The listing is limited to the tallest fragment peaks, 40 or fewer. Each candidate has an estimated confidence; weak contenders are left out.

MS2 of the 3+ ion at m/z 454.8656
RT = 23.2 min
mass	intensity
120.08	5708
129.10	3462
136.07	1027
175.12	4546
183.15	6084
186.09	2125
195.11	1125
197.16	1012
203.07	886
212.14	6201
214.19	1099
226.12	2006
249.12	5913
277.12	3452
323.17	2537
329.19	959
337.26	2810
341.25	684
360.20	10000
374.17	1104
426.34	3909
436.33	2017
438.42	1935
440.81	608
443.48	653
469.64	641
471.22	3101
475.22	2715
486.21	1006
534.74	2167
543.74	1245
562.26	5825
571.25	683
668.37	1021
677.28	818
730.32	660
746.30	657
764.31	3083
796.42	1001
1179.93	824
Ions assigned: 175.12 y1 | 360.20 y3 | 475.22 y4 | 562.26 y5 | 677.28 y6 | 764.31 y7 | 543.74 y10^2 | 277.12 b2 | 374.17 b3 | 471.22 b4 | 746.30 y7-H2O | 486.21 y9-H2O^2 | 534.74 y10-H2O^2 | 249.12 a2 | 195.11 internal PP | 203.07 internal SD | 226.12 internal PQ | 323.17 internal PPQ | 120.08 imm(F)
Top candidate: FEPPQSDSDGQR (prob. 0.99)
Mods: none; Theoretical neutral mass: 1361.5848 Da; Share of listed intensity explained: 59%; Backbone bonds with an ion: 9 of 11; Source protein: U2 snRNP-associated SURP motif-containing protein (U2SURP, O15042); Residues: 231-242; Protein's organism: Homo sapiens; Precursor neutral mass: 1361.575 Da

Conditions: Sample from Homo sapiens. Proteins were subjected to digestion with trypsin. Fragmented by HCD.